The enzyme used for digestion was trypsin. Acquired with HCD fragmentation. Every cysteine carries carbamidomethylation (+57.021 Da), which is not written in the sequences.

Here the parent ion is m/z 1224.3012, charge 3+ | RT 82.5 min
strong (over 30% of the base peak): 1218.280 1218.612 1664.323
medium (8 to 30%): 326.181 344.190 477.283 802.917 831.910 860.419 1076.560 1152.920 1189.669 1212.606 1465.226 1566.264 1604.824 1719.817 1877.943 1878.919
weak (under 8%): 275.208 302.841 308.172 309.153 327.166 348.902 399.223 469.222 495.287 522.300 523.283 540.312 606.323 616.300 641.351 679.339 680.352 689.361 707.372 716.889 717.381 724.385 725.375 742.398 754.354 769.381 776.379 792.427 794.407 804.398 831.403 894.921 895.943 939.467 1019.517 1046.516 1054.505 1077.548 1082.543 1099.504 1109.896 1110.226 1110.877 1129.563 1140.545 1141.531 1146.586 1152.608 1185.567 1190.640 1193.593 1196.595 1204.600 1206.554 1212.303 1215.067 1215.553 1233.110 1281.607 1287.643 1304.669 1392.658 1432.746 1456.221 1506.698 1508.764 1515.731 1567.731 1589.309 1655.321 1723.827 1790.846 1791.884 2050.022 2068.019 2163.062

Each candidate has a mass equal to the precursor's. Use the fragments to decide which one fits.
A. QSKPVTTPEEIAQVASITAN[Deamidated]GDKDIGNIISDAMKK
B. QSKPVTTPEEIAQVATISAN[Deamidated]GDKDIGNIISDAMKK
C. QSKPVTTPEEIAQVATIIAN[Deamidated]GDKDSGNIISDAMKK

B. b and y ions matched in the spectrum: 21 for A, 23 for B and 16 for C.

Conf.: 0.99
Annotated peaks: 275.21 = y2 +KK; 477.28 = y4 +AM; 679.34 = y6 +SD; 792.43 = y7 +I; 1076.56 = y10 +GNI; 1189.67 = y11 +I; 1304.67 = y12 +D; 1432.75 = y13 +K; 716.89 = y13(2+); 1604.82 = y15 +GD; 802.92 = y15(2+); 1719.82 = y16 +N[Deamidated]; 860.42 = y16(2+); 1790.85 = y17 +A; 895.94 = y17(2+); 1877.94 = y18 +S; 939.47 = y18(2+); 1046.52 = y20(2+) +TI; 2163.06 = y21 +A; 1465.23 = y28(2+); 1515.73 = y29(2+) +T; 1566.26 = y30(2+) +T; 1664.32 = y32(2+) +PV; 1109.90 = y32(3+); 344.19 = b3 +QSK; 540.31 = b5 +PV; 641.35 = b6 +T; 742.40 = b7 +T; 1508.76 = b14; 1287.64 = y12-NH3; 794.41 = y15-NH3(2+); 1456.22 = y28-H2O(2+); 1655.32 = y32-H2O(2+); 326.18 = b3-H2O; 327.17 = b3-NH3; 522.30 = b5-H2O; 523.28 = b5-NH3; 724.39 = b7-H2O; 725.38 = b7-NH3; 1193.59 = b11-NH3; 2050.02 = b20-NH3; 1233.11 = b24-NH3(2+); 1589.31 = b31-NH3(2+); 1218.28 = precursor-H2O(3+); 1218.61 = precursor-NH3(3+); 399.22 = int. PVTT; 469.22 = int. PEEI; 1110.23 = y32(3+) iso1